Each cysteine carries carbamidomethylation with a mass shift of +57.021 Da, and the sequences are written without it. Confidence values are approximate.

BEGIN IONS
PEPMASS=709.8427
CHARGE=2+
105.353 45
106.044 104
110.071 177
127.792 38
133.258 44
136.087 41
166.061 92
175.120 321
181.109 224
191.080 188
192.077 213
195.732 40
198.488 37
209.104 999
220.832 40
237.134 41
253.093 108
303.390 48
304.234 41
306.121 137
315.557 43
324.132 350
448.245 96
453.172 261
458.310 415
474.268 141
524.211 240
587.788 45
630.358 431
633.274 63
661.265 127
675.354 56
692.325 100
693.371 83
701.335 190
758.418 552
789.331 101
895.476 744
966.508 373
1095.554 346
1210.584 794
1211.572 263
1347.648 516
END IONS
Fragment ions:
m/z 110.07: imm H
m/z 175.12: y1
m/z 181.11: a2
m/z 209.10: b2
m/z 253.09: internal HD
m/z 306.12: b3-H2O
m/z 324.13: b3
m/z 448.25: y8++
m/z 453.17: b4
m/z 474.27: y4
m/z 524.21: b5
m/z 630.36: y6
m/z 633.27: a6
m/z 661.27: b6
m/z 701.34: p-NH3++
m/z 758.42: y7
m/z 789.33: b7
m/z 895.48: y8
m/z 966.51: y9
m/z 1095.55: y10
m/z 1210.58: y11
m/z 1347.65: y12
Best match: AHDEAHQGVAVER, firm, 99%
PTMs: none
Molecular formula: C58H91N21O21
Mass error: +0.7 ppm
Explained intensity: 78%
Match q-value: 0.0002
Source protein: 3-oxoacyl-[acyl-carrier-protein] reductase FabG (fabG14, A0ABY3ZB96)
Neutral mass: 1417.671 Da
Residues whose order the peaks leave open: G8-V9, A10-E12

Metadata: In terms of species, the sample is from Streptomyces rimosus subsp. rimosus. Peptides were generated by digestion with trypsin. The instrument in this experiment was Q Exactive HF. Peaks come from MaxQuant's processed lists, in which most multiply charged fragments are given as 1+.